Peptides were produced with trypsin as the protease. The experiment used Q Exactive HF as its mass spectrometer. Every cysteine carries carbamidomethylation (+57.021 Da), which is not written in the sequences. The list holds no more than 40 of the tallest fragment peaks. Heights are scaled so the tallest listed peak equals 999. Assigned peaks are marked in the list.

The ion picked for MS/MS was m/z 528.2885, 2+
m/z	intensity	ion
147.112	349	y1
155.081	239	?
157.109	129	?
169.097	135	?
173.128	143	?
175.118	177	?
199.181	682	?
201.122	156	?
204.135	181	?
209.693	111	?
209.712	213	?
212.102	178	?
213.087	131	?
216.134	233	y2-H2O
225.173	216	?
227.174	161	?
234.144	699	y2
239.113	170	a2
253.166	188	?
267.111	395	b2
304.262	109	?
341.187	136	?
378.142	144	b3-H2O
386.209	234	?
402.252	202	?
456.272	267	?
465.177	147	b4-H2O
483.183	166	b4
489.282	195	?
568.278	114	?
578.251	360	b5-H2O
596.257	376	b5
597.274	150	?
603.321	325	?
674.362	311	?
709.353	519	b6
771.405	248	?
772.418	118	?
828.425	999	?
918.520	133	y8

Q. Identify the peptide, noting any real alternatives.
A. HEESILLSK, almost certain, 99%

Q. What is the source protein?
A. Protein SPATA31F3 (SPATA31F3, A6NFA0), residues 275 to 283.

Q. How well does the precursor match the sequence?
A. That is an error of -3.2 ppm, since the calculated m/z is 528.2902.